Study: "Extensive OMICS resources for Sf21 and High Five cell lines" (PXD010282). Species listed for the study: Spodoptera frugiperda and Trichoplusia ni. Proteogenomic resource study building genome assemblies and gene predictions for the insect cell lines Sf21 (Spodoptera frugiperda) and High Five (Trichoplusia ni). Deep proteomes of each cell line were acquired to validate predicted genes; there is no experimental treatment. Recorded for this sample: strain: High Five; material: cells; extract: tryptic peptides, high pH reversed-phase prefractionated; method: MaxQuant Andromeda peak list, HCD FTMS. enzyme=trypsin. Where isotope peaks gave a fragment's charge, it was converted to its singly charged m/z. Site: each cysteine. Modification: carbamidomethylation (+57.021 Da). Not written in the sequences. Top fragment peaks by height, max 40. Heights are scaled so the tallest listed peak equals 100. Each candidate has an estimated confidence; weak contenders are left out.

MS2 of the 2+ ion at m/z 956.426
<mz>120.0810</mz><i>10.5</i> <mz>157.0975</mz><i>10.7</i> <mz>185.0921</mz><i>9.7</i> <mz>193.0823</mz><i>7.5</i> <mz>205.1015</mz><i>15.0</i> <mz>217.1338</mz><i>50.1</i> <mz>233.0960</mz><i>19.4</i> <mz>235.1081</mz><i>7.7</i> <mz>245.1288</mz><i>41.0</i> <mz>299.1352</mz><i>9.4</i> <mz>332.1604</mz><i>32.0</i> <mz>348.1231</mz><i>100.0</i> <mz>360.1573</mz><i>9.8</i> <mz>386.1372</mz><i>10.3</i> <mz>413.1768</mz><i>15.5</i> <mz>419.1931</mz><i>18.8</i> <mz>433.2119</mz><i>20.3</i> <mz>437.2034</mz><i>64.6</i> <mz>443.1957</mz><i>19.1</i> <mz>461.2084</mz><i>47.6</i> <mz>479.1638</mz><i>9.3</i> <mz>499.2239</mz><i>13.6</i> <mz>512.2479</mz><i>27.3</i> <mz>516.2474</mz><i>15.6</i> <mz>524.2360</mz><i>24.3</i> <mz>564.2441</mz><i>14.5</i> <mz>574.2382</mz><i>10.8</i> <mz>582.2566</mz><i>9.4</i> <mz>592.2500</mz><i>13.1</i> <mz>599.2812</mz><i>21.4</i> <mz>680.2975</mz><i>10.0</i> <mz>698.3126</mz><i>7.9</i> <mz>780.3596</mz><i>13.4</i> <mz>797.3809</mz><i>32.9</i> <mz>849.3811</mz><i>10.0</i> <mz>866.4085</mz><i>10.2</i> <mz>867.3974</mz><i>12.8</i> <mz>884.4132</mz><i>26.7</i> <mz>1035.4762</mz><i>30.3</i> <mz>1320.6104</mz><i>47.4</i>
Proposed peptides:
* TMDLMPSTPNSNVSPFSS 0.90
Modifications: none
Molecular formula: C80H126N20O30S2
Calculated mass: 1910.8390 Da
Matched intensity: 78%
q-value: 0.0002
Observed mass: 1910.837 Da
Order not shown by the fragments: T1-M2, P6-T8, P9-V13, P15-F16
Annotation: imm F at 120.08, internal-PS-CO at 157.10, internal-PS at 185.09, y2+ at 193.08, a2+ at 205.10, internal-PF-CO at 217.13, b2+ at 233.10, internal-FS at 235.11, internal-PF at 245.13, internal-PNS at 299.14, internal-SPF at 332.16, b3+ at 348.12, internal-MDL at 360.16, internal-PNSN at 413.18, y4-H2O+ at 419.19, a4+ at 433.21, y4+ at 437.20, b4-H2O+ at 443.20, b4+ at 461.21, internal-PNSNV at 512.25, y5+ at 524.24, b5-H2O+ at 574.24, b5+ at 592.25, internal-PNSNVS at 599.28, y10+ at 1035.48, y13+ at 1320.61